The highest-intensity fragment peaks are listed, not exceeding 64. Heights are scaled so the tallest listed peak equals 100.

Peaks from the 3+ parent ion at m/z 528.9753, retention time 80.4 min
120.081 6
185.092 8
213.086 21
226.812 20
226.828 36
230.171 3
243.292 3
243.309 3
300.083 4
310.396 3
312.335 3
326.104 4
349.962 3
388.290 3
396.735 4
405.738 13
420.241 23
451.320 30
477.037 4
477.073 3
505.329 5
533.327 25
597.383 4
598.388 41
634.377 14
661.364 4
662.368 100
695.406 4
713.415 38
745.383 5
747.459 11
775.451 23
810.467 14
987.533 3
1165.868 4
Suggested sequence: [TMTpro]-DLELPDFK[TMTpro], 99%
Modified residues: a TMTpro tag on the N-terminus and a TMTpro tag on K8; Chemical formula: C61[13C]14H119N11[15N]4O21; Mass error: -1.0 ppm; Protein match: histidine kinase (ntrY, Q6MIW0)
Fragment annotation: 120.081 is F immonium | 185.092 is int. PD-CO | 213.086 is int. PD | 396.735 is y4-H2O++ | 405.738 is y4++ | 420.241 is b1 | 451.320 is y1 | 505.329 is a2 | 533.327 is b2 | 598.388 is y2 | 634.377 is a3 | 662.368 is b3 | 695.406 is y3-H2O | 713.415 is y3 | 747.459 is a4 | 775.451 is b4 | 810.467 is y4 | 987.533 is b6

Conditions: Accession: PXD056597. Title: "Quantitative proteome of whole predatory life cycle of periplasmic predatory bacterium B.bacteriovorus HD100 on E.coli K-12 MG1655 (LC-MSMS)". Sample species: Bdellovibrio bacteriovorus HD100. Recorded for this sample: strain: HD100 and K-12 MG1655; material: cell pellet; genotype: wild type; medium: Ca/HEPES buffer. Proteins were proteolysed with trypsin. Mass spectrometer: Orbitrap Fusion Lumos.